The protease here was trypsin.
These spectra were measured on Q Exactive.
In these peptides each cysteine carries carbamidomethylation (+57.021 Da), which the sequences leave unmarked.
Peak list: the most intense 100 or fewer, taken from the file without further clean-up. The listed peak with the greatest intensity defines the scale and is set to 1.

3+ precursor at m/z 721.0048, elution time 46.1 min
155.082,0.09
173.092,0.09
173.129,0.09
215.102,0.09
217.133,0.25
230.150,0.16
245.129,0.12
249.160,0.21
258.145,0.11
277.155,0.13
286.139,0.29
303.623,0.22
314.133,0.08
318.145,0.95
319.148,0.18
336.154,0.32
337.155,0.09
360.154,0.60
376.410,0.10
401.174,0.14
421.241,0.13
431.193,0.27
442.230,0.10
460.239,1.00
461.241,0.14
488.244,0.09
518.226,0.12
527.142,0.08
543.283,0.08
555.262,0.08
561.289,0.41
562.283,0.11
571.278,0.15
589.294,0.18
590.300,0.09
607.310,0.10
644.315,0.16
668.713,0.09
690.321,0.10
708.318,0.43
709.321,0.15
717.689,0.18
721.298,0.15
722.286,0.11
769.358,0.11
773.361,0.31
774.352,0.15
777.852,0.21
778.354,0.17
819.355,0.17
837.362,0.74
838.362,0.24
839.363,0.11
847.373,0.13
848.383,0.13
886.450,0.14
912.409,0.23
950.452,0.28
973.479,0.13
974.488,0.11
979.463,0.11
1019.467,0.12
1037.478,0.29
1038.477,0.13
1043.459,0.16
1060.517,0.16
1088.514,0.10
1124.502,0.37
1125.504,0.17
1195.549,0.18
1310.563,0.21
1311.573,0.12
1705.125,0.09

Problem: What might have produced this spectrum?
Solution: ATYLGTPFDASSLEM(ox)TPSEK
Certainty: 99%
Next best: none in contention

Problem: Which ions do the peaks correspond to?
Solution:
460.239,y4+
561.289,y5+ +T
708.318,y6+ +M(ox)
837.362,y7+ +E
950.452,y8+ +L
1124.502,y10+ +SS
1195.549,y11+ +A
1310.563,y12+ +D
777.852,y14++ +PF
173.092,b2+ +AT
336.154,b3+ +Y
607.310,b6+ +LGT
1037.478,b10+
258.145,y2-H2O+
442.230,y4-H2O+
543.283,y5-H2O+
690.321,y6-H2O+
773.361,y7-CH4SO+
819.355,y7-H2O+
886.450,y8-CH4SO+
973.479,y9-CH4SO+
1060.517,y10-CH4SO+
848.383,y16-NH3++
155.082,b2-H2O+
318.145,b3-H2O+
488.244,b5-H2O+
589.294,b6-H2O+
1019.467,b10-H2O+
217.133,int PF-CO
245.129,int PF
249.160,int YL-CO
277.155,int YL
286.139,int TPS
314.133,int PSE
360.154,int PFD
431.193,int PFDA
518.226,int PFDAS
319.148,b3-H2O+ isotope
337.155,b3+ isotope
461.241,y4+ isotope
590.300,b6-H2O+ isotope
709.321,y6+ isotope
778.354,y14++ isotope
838.362,y7+ isotope
839.363,y7+ 2nd isotope
974.488,y9-CH4SO+ isotope
1038.477,b10+ isotope
1125.504,y10+ isotope
1311.573,y12+ isotope

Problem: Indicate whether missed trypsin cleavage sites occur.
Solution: Missed sites: 0.

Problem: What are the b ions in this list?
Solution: b2, b3, b6 and b10.

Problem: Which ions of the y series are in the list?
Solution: y4, y5, y6, y7, y8, y10, y11, y12 and y14.